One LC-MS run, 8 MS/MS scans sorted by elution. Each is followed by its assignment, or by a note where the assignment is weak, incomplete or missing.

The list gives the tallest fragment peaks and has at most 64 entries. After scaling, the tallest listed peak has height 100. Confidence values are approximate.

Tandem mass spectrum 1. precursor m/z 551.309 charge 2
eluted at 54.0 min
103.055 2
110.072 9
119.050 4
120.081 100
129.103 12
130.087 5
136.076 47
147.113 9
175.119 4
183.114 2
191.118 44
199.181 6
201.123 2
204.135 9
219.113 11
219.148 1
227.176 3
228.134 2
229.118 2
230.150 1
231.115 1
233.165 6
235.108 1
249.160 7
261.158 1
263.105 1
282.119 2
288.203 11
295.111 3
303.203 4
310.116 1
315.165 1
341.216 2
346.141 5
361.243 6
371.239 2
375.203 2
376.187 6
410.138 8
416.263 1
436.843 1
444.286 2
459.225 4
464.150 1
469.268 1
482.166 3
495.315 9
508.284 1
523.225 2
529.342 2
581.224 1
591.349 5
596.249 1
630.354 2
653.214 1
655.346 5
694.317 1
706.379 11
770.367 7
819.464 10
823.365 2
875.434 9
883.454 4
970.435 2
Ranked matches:
1) LLNMLNDLR - 90%
PTMs: none; Explained intensity: 9%; Source protein: Uncharacterized protein (TPE_0441, S5ZK42); Stretches of unproven order: L5-D7
Fragment matches:
103.055 2 <unknown>
110.072 9 <unknown>
119.050 4 <unknown>
120.081 100 <unknown>
129.103 12 <unknown>
130.087 5 <unknown>
136.076 47 <unknown>
147.113 9 <unknown>
175.119 4 <y1>
183.114 2 <unknown>
191.118 44 <unknown>
199.181 6 <a2>
201.123 2 <unknown>
204.135 9 <unknown>
219.113 11 <unknown>
219.148 1 <unknown>
227.176 3 <b2>
228.134 2 <unknown>
229.118 2 <unknown>
230.150 1 <unknown>
231.115 1 <unknown>
233.165 6 <unknown>
235.108 1 <unknown>
249.160 7 <unknown>
261.158 1 <unknown>
263.105 1 <unknown>
282.119 2 <unknown>
288.203 11 <y2>
295.111 3 <unknown>
303.203 4 <unknown>
310.116 1 <unknown>
315.165 1 <unknown>
341.216 2 <b3>
346.141 5 <unknown>
361.243 6 <unknown>
371.239 2 <unknown>
375.203 2 <unknown>
376.187 6 <unknown>
410.138 8 <unknown>
416.263 1 <unknown>
436.843 1 <unknown>
444.286 2 <unknown>
459.225 4 <unknown>
464.150 1 <unknown>
469.268 1 <unknown>
482.166 3 <unknown>
495.315 9 <unknown>
508.284 1 <unknown>
523.225 2 <unknown>
529.342 2 <unknown>
581.224 1 <unknown>
591.349 5 <unknown>
596.249 1 <unknown>
630.354 2 <y5>
653.214 1 <unknown>
655.346 5 <unknown>
694.317 1 <unknown>
706.379 11 <unknown>
770.367 7 <unknown>
819.464 10 <unknown>
823.365 2 <unknown>
875.434 9 <y7>
883.454 4 <unknown>
970.435 2 <unknown>

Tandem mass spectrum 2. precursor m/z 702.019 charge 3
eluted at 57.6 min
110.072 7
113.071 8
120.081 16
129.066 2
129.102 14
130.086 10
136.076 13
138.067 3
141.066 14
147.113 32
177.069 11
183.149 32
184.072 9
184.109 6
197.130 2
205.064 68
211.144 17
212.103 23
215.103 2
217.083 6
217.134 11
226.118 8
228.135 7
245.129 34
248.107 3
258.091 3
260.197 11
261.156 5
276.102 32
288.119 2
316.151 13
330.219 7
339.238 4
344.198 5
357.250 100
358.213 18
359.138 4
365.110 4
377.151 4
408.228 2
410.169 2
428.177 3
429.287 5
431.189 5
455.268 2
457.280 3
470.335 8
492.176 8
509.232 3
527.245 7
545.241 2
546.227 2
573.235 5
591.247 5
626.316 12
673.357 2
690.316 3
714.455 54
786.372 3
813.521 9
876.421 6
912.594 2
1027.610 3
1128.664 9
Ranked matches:
1) LPLHGNDEITDLSQYFNK - 90%
PTMs: none; Explained intensity: 21%; Stretches of unproven order: L1-P2, L3-E8, I9-L12, S13-Y15
Fragment matches:
110.072 7 <H immonium>
113.071 8 <unknown>
120.081 16 <F immonium>
129.066 2 <unknown>
129.102 14 <y1-H2O>
130.086 10 <y1-NH3>
136.076 13 <Y immonium>
138.067 3 <unknown>
141.066 14 <unknown>
147.113 32 <y1>
177.069 11 <unknown>
183.149 32 <a2>
184.072 9 <unknown>
184.109 6 <unknown>
197.130 2 <unknown>
205.064 68 <unknown>
211.144 17 <b2>
212.103 23 <unknown>
215.103 2 <unknown>
217.083 6 <unknown>
217.134 11 <unknown>
226.118 8 <unknown>
228.135 7 <unknown>
245.129 34 <unknown>
248.107 3 <unknown>
258.091 3 <unknown>
260.197 11 <unknown>
261.156 5 <y2>
276.102 32 <unknown>
288.119 2 <unknown>
316.151 13 <unknown>
330.219 7 <unknown>
339.238 4 <unknown>
344.198 5 <unknown>
357.250 100 <unknown>
358.213 18 <unknown>
359.138 4 <unknown>
365.110 4 <unknown>
377.151 4 <unknown>
408.228 2 <y3>
410.169 2 <unknown>
428.177 3 <unknown>
429.287 5 <unknown>
431.189 5 <unknown>
455.268 2 <unknown>
457.280 3 <unknown>
470.335 8 <unknown>
492.176 8 <unknown>
509.232 3 <unknown>
527.245 7 <unknown>
545.241 2 <unknown>
546.227 2 <unknown>
573.235 5 <unknown>
591.247 5 <unknown>
626.316 12 <unknown>
673.357 2 <unknown>
690.316 3 <unknown>
714.455 54 <unknown>
786.372 3 <y6>
813.521 9 <unknown>
876.421 6 <b8>
912.594 2 <unknown>
1027.610 3 <unknown>
1128.664 9 <unknown>
Probably co-isolated: M[Oxidation]GATDVVPFIPIK (2+), giving b2 205.06, y2 260.20, b3 276.10, y3 357.25, b4 377.15, y4 470.34, b5 492.18, b6 591.25, b7 690.32, y6 714.46, y7 813.52, y8 912.59, y10 1128.66

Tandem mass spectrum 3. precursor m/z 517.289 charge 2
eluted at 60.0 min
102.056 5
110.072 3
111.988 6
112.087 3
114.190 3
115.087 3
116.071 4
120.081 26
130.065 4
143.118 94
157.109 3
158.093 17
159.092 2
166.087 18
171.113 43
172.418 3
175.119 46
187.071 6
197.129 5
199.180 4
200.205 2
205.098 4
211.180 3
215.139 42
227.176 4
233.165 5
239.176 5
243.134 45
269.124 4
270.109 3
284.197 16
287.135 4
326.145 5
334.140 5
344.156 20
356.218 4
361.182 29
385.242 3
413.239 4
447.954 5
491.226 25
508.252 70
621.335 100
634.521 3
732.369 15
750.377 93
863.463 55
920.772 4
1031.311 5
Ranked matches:
1) GLLEIFGER - 99%
PTMs: none; Explained intensity: 89%; Source protein: Cholinephosphate cytidylyltransferase/choline kinase (TPE_0059, S5ZJ69); Stretches of unproven order: G1-L2, G7-E8
Fragment matches:
102.056 5 <E immonium>
110.072 3 <unknown>
111.988 6 <unknown>
112.087 3 <R-NH3 immonium>
114.190 3 <unknown>
115.087 3 <unknown>
116.071 4 <unknown>
120.081 26 <F immonium>
130.065 4 <unknown>
143.118 94 <a2>
157.109 3 <y1-H2O>
158.093 17 <y1-NH3>
159.092 2 <unknown>
166.087 18 <unknown>
171.113 43 <b2>
172.418 3 <unknown>
175.119 46 <y1>
187.071 6 <internal GE>
197.129 5 <unknown>
199.180 4 <internal LL-CO>
200.205 2 <unknown>
205.098 4 <internal FG>
211.180 3 <unknown>
215.139 42 <internal LE-CO>
227.176 4 <internal LL>
233.165 5 <unknown>
239.176 5 <unknown>
243.134 45 <internal LE>
269.124 4 <unknown>
270.109 3 <unknown>
284.197 16 <b3>
287.135 4 <y2-NH3>
326.145 5 <unknown>
334.140 5 <internal FGE>
344.156 20 <y3-NH3>
356.218 4 <internal LLE>
361.182 29 <y3>
385.242 3 <a4>
413.239 4 <b4>
447.954 5 <unknown>
491.226 25 <y4-NH3>
508.252 70 <y4>
621.335 100 <y5>
634.521 3 <unknown>
732.369 15 <y6-H2O>
750.377 93 <y6>
863.463 55 <y7>
920.772 4 <unknown>
1031.311 5 <unknown>

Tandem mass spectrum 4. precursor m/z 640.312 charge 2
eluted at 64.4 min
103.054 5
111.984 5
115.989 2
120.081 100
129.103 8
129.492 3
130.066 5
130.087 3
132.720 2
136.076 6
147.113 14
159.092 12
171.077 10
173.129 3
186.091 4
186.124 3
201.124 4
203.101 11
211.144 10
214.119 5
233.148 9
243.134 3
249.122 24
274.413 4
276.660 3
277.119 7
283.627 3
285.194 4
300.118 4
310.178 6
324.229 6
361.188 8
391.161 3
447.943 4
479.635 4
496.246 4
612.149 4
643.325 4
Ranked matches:
1) FENVFFWYK - 99%
PTMs: none; Explained intensity: 64%; Source protein: ABC transporter ATP-binding protein/permease (TPE_1028, S6A8B2); Stretches of unproven order: F1-E2, V4-F5, F6-W7
Fragment matches:
103.054 5 <unknown>
111.984 5 <unknown>
115.989 2 <unknown>
120.081 100 <F immonium>
129.103 8 <y1-H2O>
129.492 3 <unknown>
130.066 5 <unknown>
130.087 3 <y1-NH3>
132.720 2 <unknown>
136.076 6 <Y immonium>
147.113 14 <y1>
159.092 12 <W immonium>
171.077 10 <unknown>
173.129 3 <unknown>
186.091 4 <unknown>
186.124 3 <internal NV-CO>
201.124 4 <unknown>
203.101 11 <unknown>
211.144 10 <unknown>
214.119 5 <internal NV>
233.148 9 <unknown>
243.134 3 <unknown>
249.122 24 <a2>
274.413 4 <unknown>
276.660 3 <unknown>
277.119 7 <b2>
283.627 3 <unknown>
285.194 4 <unknown>
300.118 4 <unknown>
310.178 6 <y2>
324.229 6 <unknown>
361.188 8 <internal NVF>
391.161 3 <b3>
447.943 4 <unknown>
479.635 4 <unknown>
496.246 4 <unknown>
612.149 4 <unknown>
643.325 4 <y4>

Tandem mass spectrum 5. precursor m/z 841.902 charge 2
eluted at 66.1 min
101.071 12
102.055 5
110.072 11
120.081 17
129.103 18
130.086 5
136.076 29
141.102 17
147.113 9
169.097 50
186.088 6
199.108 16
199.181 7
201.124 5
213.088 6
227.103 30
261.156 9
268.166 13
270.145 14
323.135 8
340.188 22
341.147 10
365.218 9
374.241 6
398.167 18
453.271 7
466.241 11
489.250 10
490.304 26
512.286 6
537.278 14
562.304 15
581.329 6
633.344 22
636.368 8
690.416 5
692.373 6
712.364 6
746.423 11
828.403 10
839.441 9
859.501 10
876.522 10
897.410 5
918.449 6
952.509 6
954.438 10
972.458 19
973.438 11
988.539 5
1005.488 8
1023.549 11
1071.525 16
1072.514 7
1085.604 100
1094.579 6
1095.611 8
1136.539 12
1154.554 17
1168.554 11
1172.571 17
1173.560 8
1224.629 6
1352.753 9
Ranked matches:
1) ETQGVYSFGAMFFAK - 90%
PTMs: none; Explained intensity: 21%; Source protein: TldD/PmbA (TPE_2188, S5ZPV5); Stretches of unproven order: E1-V5, F8-M11, F13-A14
Fragment matches:
101.071 12 <Q immonium>
102.055 5 <a1>
110.072 11 <unknown>
120.081 17 <F immonium>
129.103 18 <y1-H2O>
130.086 5 <y1-NH3>
136.076 29 <Y immonium>
141.102 17 <unknown>
147.113 9 <y1>
169.097 50 <unknown>
186.088 6 <unknown>
199.108 16 <unknown>
199.181 7 <unknown>
201.124 5 <y2-NH3>
213.088 6 <b2-H2O>
227.103 30 <unknown>
261.156 9 <unknown>
268.166 13 <unknown>
270.145 14 <unknown>
323.135 8 <unknown>
340.188 22 <unknown>
341.147 10 <b3-H2O>
365.218 9 <y3>
374.241 6 <unknown>
398.167 18 <b4-H2O>
453.271 7 <unknown>
466.241 11 <unknown>
489.250 10 <unknown>
490.304 26 <unknown>
512.286 6 <y4>
537.278 14 <unknown>
562.304 15 <unknown>
581.329 6 <unknown>
633.344 22 <unknown>
636.368 8 <unknown>
690.416 5 <unknown>
692.373 6 <unknown>
712.364 6 <unknown>
746.423 11 <unknown>
828.403 10 <unknown>
839.441 9 <unknown>
859.501 10 <unknown>
876.522 10 <unknown>
897.410 5 <unknown>
918.449 6 <y8>
952.509 6 <unknown>
954.438 10 <unknown>
972.458 19 <unknown>
973.438 11 <unknown>
988.539 5 <unknown>
1005.488 8 <y9>
1023.549 11 <unknown>
1071.525 16 <unknown>
1072.514 7 <unknown>
1085.604 100 <unknown>
1094.579 6 <unknown>
1095.611 8 <unknown>
1136.539 12 <unknown>
1154.554 17 <unknown>
1168.554 11 <y10>
1172.571 17 <unknown>
1173.560 8 <unknown>
1224.629 6 <unknown>
1352.753 9 <unknown>
Probably co-isolated: LNTHASGFSGVTPAVPEILAGMLNK (3+), giving y2 261.16, y3 374.24, b4 466.24, b5 537.28, y5 562.30, y7 746.42, b8 828.40, y8 859.50, b10 972.46, b11 1071.53, y10 1085.60, b12 1172.57, y13 1352.75

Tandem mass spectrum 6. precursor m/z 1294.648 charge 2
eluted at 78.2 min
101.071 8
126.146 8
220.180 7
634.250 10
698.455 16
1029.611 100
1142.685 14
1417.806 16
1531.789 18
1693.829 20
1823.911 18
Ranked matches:
1) SYGSQEIMYNSWLPSFPLTIVR - 60%
2) none of these - 40%
Fragment matches:
101.071 8 <Q immonium>
126.146 8 <unknown>
220.180 7 <unknown>
634.250 10 <b6-H2O>
698.455 16 <y6>
1029.611 100 <y9>
1142.685 14 <y10>
1417.806 16 <unknown>
1531.789 18 <unknown>
1693.829 20 <unknown>
1823.911 18 <unknown>

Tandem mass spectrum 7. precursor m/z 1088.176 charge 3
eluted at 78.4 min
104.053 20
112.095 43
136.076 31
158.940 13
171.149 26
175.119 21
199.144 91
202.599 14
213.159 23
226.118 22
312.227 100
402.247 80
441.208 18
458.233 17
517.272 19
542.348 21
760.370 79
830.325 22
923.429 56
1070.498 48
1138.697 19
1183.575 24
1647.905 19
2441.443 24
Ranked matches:
1) VVLVMQPQSQMEEMGYNDLFYGWDLNR - 90%
PTMs: none; Explained intensity: 80%; Source protein: Glycine reductase complex proprotein (TPE_0063, S6A2E9); Stretches of unproven order: V4-M5, Q6-D18, G22-W23, L25-N26
Fragment matches:
104.053 20 <M immonium>
112.095 43 <unknown>
136.076 31 <Y immonium>
158.940 13 <unknown>
171.149 26 <a2>
175.119 21 <y1>
199.144 91 <b2>
202.599 14 <unknown>
213.159 23 <internal VL>
226.118 22 <internal QP>
312.227 100 <b3>
402.247 80 <y3>
441.208 18 <internal QPQS>
458.233 17 <unknown>
517.272 19 <y4>
542.348 21 <b5>
760.370 79 <y6>
830.325 22 <unknown>
923.429 56 <y7>
1070.498 48 <y8>
1138.697 19 <unknown>
1183.575 24 <y9>
1647.905 19 <unknown>
2441.443 24 <unknown>

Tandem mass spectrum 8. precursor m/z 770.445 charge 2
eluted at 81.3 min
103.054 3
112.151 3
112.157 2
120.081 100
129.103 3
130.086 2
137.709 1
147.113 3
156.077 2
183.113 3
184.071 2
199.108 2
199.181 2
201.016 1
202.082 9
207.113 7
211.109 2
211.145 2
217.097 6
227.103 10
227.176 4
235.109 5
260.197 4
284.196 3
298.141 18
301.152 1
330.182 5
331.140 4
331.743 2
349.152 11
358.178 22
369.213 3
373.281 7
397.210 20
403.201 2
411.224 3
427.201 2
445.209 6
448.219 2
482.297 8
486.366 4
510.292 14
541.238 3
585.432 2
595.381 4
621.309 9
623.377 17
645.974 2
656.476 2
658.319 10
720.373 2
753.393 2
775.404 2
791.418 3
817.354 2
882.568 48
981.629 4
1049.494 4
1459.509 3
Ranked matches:
1) [Gln->pyro-Glu]-QVFSNVPEAVLLLK - 99%
PTMs: cyclisation to pyroglutamate on the N-terminus; Explained intensity: 85%; Source protein: Polyketide cyclase (TPE_2804, S6A5D4); Stretches of unproven order: Q1-V2, P7-E8
Fragment matches:
103.054 3 <unknown>
112.151 3 <unknown>
112.157 2 <unknown>
120.081 100 <F immonium>
129.103 3 <y1-H2O>
130.086 2 <y1-NH3>
137.709 1 <unknown>
147.113 3 <y1>
156.077 2 <unknown>
183.113 3 <a2>
184.071 2 <internal SN-H2O>
199.108 2 <internal PE-CO>
199.181 2 <internal LL-CO>
201.016 1 <unknown>
202.082 9 <internal SN>
207.113 7 <internal FS-CO>
211.109 2 <b2>
211.145 2 <unknown>
217.097 6 <internal FS-H2O>
227.103 10 <internal PE>
227.176 4 <internal LL>
235.109 5 <internal FS>
260.197 4 <y2>
284.196 3 <internal AVL>
298.141 18 <internal PEA>
301.152 1 <internal SNV>
330.182 5 <a3>
331.140 4 <internal FSN-H2O>
331.743 2 <unknown>
349.152 11 <internal FSN>
358.178 22 <b3>
369.213 3 <unknown>
373.281 7 <y3>
397.210 20 <internal VPEA>
403.201 2 <unknown>
411.224 3 <unknown>
427.201 2 <b4-H2O>
445.209 6 <b4>
448.219 2 <internal VFSN>
482.297 8 <unknown>
486.366 4 <y4>
510.292 14 <internal PEAVL>
541.238 3 <b5-H2O>
585.432 2 <y5>
595.381 4 <unknown>
621.309 9 <unknown>
623.377 17 <internal PEAVLL>
645.974 2 <unknown>
656.476 2 <y6>
658.319 10 <b6>
720.373 2 <unknown>
753.393 2 <unknown>
775.404 2 <unknown>
791.418 3 <unknown>
817.354 2 <unknown>
882.568 48 <y8>
981.629 4 <y9>
1049.494 4 <unknown>
1459.509 3 <unknown>

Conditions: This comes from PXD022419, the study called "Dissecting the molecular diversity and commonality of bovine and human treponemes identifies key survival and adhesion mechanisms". Digested with trypsin. These spectra were measured on Q Exactive.